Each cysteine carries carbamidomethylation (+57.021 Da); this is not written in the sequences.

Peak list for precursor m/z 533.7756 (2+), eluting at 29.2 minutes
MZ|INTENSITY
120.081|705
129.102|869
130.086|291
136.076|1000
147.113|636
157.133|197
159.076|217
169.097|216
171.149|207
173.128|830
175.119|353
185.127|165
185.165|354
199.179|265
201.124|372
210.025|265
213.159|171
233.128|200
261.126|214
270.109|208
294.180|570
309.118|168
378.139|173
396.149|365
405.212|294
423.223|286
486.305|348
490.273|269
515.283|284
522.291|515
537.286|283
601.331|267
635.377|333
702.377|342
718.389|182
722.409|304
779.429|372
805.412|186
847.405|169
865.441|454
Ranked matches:
- EGTGSLVEFK	near certain
Modified residues: none; Molecular formula: C47H75N11O17; Monoisotopic mass: 1065.5342 Da; Precursor error: +2.3 ppm; Explained intensity: 40%; Cleavages seen: 7 of 9; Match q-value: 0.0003; Observed mass: 1065.537 Da
Peak assignments: [(120.081, "imm(F)"), (129.102, "y1-H2O"), (130.086, "y1-NH3"), (147.113, "y1"), (159.076, "a2"), (270.109, "b3-H2O"), (294.180, "y2"), (405.212, "y3-H2O"), (423.223, "y3"), (522.291, "y4"), (635.377, "y5"), (722.409, "y6"), (779.429, "y7")]

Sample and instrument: The digest was prepared with trypsin. Ions fragmented via HCD.